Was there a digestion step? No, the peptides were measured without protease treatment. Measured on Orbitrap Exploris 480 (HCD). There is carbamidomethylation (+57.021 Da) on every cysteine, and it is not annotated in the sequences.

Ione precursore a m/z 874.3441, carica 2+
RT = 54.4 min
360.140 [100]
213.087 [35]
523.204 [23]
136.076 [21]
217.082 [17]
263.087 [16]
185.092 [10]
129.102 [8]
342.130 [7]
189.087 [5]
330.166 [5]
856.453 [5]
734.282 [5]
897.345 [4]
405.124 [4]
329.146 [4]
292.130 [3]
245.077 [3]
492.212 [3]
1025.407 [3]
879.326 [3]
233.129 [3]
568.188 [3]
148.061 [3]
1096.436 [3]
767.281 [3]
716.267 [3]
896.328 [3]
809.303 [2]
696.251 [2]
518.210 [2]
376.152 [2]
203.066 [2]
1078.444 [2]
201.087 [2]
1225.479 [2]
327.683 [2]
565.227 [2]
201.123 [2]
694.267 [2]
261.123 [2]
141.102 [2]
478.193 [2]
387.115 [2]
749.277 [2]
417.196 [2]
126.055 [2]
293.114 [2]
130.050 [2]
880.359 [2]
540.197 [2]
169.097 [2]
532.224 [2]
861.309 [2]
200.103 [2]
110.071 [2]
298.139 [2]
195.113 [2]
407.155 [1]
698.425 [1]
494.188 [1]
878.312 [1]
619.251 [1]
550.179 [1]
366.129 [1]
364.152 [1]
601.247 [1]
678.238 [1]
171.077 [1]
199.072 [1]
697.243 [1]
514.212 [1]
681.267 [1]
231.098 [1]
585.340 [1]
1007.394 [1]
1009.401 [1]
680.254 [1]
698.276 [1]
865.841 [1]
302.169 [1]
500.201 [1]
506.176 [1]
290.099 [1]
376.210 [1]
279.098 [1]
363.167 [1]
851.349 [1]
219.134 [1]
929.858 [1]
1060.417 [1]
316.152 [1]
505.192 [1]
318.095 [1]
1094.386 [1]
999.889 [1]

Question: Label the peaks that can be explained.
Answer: 130.050 [y1-H2O] | 136.076 [imm Y] | 148.061 [y1] | 185.092 [internal-PD-CO] | 189.087 [a2] | 199.072 [b2-H2O] | 200.103 [internal-QA] | 201.087 [internal-AE] | 201.123 [internal-IS] | 203.066 [internal-SD] | 213.087 [internal-PD] | 217.082 [b2] | 233.129 [internal-YP-CO] | 245.077 [y2-H2O] | 261.123 [internal-YP] | 263.087 [y2] | 279.098 [internal-DY] | 290.099 [internal-SDS] | 292.130 [internal-YQ] | 293.114 [internal-EY] | 298.139 [internal-ISD-H2O] | 302.169 [a3] | 316.152 [internal-ISD] | 318.095 [internal-DSD] | 329.146 [internal-QAE] | 330.166 [b3] | 342.130 [y3-H2O] | 360.140 [y3] | 363.167 [internal-YQA] | 364.152 [internal-AEY] | 366.129 [internal-SDY] | 376.152 [internal-YPD] | 405.124 [internal-SDSD] | 407.155 [internal-DYQ] | 417.196 [b4] | 478.193 [internal-DYQA] | 492.212 [internal-YQAE] | 494.188 [internal-SDYQ] | 505.192 [y4-H2O] | 514.212 [b5-H2O] | 523.204 [y4] | 532.224 [b5] | 601.247 [b6-H2O] | 619.251 [b6] | 716.267 [b7-H2O] | 734.282 [b7] | 851.349 [y7] | 865.841 [p-NH3^2] | 879.326 [b8-H2O] | 897.345 [b8] | 1007.394 [b9-H2O] | 1025.407 [b9] | 1078.444 [b10-H2O] | 1096.436 [b10] | 1225.479 [b11]

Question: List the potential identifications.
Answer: SEISDSDYQAEYPDE (confidence 99%)